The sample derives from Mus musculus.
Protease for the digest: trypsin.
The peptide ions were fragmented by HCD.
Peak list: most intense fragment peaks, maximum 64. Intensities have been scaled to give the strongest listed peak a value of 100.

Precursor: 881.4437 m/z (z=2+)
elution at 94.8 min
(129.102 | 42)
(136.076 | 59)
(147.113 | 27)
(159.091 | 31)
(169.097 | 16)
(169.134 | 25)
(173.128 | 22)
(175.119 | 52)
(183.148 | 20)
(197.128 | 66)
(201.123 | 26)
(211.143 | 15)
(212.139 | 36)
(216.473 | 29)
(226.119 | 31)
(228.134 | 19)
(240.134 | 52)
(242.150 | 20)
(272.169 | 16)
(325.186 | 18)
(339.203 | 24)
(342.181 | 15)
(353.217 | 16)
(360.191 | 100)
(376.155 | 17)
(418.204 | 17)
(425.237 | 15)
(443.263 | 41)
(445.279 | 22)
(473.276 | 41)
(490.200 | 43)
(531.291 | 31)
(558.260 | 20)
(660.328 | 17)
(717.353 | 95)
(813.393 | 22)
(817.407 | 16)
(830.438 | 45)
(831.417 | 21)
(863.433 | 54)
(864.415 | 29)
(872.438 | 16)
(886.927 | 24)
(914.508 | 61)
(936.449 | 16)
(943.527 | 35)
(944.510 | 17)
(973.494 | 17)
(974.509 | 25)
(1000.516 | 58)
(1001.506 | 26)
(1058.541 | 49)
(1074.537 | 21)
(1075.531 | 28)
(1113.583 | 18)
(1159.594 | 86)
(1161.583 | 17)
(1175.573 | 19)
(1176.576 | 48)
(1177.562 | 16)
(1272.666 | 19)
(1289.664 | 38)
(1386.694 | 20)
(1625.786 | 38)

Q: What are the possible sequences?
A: IDM(ox)NLTDLLGELQRD (very likely, 90%)

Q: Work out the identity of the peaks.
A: 201.12 = a2, 376.16 = b3, 418.20 = y3, 490.20 = b4, 531.29 = y4, 660.33 = y5, 717.35 = y6, 830.44 = y7, 872.44 = p-H2O²⁺, 943.53 = y8, 1058.54 = y9, 1159.59 = y10, 1272.67 = y11

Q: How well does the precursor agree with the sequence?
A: m/z (calc) = 881.4380; error = +6.5 ppm.

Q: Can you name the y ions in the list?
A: y3, y4, y5, y6, y7, y8, y9, y10 and y11.

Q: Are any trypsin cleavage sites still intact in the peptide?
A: It contains 1, located after R14.